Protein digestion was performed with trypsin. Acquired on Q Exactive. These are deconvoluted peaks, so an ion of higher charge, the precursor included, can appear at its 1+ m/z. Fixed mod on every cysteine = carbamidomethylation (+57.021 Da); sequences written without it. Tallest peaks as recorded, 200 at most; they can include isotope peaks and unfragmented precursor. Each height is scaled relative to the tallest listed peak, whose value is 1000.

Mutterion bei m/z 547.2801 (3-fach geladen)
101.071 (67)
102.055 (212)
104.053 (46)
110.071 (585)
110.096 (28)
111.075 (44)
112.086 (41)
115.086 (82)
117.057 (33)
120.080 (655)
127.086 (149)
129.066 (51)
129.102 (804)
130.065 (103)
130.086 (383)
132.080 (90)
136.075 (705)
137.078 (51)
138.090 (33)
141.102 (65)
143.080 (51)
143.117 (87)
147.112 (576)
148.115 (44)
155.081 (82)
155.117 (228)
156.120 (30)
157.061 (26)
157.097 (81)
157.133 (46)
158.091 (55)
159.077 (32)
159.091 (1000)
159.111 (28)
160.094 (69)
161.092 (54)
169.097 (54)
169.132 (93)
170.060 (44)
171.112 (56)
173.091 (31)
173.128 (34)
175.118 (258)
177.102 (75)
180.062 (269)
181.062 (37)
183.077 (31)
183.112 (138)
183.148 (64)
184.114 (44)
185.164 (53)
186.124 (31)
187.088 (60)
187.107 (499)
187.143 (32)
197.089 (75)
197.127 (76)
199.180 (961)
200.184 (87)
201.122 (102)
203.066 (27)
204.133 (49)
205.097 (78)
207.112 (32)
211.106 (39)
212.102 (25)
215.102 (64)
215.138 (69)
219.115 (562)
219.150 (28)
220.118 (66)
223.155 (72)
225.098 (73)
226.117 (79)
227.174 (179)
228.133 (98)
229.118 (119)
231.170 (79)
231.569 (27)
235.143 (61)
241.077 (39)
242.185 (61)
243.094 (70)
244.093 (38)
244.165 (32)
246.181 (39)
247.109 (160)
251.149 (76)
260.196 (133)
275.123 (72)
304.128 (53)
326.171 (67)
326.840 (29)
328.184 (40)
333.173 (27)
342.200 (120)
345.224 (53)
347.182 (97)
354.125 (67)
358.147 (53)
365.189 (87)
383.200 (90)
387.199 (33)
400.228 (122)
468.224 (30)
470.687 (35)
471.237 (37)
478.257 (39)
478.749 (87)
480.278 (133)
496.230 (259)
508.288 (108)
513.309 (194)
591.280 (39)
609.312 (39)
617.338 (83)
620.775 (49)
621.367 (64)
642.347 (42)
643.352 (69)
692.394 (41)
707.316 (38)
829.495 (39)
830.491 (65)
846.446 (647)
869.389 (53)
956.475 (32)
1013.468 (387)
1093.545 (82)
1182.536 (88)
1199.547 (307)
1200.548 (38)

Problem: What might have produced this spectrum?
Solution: IIDVWGSDHHGYIK
Confidence: 99%

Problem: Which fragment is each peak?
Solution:
110.071,imm(H)
111.075,imm(H) 13C
129.102,y1-H2O
130.086,y1-NH3
136.075,imm(Y)
137.078,imm(Y) 13C
147.112,y1
148.115,y1 13C
159.091,imm(W)
160.094,imm(W) 13C
199.180,a2
200.184,a2 13C
227.174,b2
242.185,y2-H2O
260.196,y2
328.184,int. IDV
342.200,b3
358.147,int. HGY
480.278,y4
591.280,y10-H2O^2
617.338,y5
707.316,y12^2
1013.468,y9
1182.536,y10-NH3
1199.547,y10
1200.548,y10 13C

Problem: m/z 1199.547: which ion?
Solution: m/z 1199.547 = y10; the last 10 residues (WGSDHHGYIK), charge 1+.